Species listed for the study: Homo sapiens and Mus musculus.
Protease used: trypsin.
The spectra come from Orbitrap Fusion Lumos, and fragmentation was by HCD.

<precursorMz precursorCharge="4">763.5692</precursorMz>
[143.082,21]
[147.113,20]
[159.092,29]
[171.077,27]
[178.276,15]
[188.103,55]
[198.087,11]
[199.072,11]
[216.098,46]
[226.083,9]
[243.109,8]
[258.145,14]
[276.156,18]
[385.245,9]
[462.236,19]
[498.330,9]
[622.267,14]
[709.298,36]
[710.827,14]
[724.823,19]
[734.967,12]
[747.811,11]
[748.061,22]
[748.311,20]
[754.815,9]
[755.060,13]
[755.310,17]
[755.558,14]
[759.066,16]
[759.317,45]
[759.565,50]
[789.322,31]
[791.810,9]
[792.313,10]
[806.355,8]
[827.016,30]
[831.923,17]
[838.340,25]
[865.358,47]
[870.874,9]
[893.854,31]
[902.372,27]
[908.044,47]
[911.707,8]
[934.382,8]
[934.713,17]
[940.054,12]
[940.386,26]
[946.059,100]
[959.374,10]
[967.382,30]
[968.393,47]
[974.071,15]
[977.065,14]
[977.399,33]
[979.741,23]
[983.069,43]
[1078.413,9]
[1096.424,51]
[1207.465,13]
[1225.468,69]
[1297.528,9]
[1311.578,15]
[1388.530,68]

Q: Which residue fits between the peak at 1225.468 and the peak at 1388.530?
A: Gap: 163.062 | Match: tyrosine (Y) | Residue mass: 163.063

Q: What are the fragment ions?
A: 147.113 y1, 276.156 y2, 462.236 y3, 622.267 y4, 709.298 y5, 838.340 y6, 967.382 y7, 1096.424 y8, 1225.468 y9, 1388.530 y10, 791.810 y12++, 893.854 y14++, 959.374 y15++, 734.967 y17+++, 789.322 y18+++, 827.016 y19+++, 1297.528 y20++, 908.044 y21+++, 946.059 y22+++, 979.741 y23+++, 216.098 b2, 258.145 y2-H2O, 1078.413 y8-H2O, 1207.465 y9-H2O, 198.087 b2-H2O, 199.072 b2-NH3, 188.103 a2, 759.066 p-H2O++++, 759.317 p-NH3++++, 243.109 internal NQ, 159.092 W immonium, 759.565 p-NH3++++ M+1, 792.313 y12++ M+1

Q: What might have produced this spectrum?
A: NTNQDIYREMGFGHYEEEESC(+57.02)WEK [0.99]

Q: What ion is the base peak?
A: The ion at m/z 946.059 is y22+++, corresponding to the last 22 residues (NQDIYREMGFGHYEEEESCWEK), charge 3+.

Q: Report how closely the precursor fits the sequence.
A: Error in ppm: +1.0 (calculated m/z 763.5685).

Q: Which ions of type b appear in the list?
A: b2.

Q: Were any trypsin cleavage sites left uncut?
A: 1 skipped, after R8.